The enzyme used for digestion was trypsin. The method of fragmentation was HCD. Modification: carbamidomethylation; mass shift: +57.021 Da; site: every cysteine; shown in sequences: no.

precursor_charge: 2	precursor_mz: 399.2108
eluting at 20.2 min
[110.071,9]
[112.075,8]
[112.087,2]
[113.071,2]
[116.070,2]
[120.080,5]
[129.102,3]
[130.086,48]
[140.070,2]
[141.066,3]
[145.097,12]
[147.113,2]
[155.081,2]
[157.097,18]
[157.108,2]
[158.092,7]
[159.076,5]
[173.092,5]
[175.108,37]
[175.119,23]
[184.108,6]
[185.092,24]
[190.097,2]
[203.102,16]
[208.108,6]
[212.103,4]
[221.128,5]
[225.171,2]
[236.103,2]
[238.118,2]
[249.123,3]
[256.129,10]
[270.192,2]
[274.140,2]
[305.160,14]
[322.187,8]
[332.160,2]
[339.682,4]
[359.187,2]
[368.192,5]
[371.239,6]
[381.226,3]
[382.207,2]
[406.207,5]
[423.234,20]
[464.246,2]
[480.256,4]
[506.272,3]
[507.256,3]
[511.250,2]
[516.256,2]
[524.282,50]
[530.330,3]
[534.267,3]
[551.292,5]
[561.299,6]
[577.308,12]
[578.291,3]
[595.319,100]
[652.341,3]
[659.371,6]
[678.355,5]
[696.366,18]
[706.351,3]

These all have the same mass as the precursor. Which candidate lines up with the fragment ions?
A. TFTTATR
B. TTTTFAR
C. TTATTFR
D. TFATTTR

C fits best.

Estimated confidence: 99%
Annotation:
* 112.087 = immonium R-NH3
* 120.080 = immonium F
* 145.097 = internal TA-CO
* 155.081 = internal TA-H2O
* 157.108 = y1-H2O
* 158.092 = y1-NH3
* 173.092 = internal TA
* 175.108 = a2
* 175.119 = y1
* 185.092 = b2-H2O
* 203.102 = b2
* 221.128 = internal TF-CO
* 249.123 = internal TF
* 256.129 = b3-H2O
* 274.140 = b3
* 305.160 = y2-NH3
* 322.187 = y2
* 339.682 = y6-H2O 2+
* 406.207 = y3-NH3
* 423.234 = y3
* 506.272 = y4-H2O
* 507.256 = y4-NH3
* 524.282 = y4
* 577.308 = y5-H2O
* 578.291 = y5-NH3
* 595.319 = y5
* 678.355 = y6-H2O
* 696.366 = y6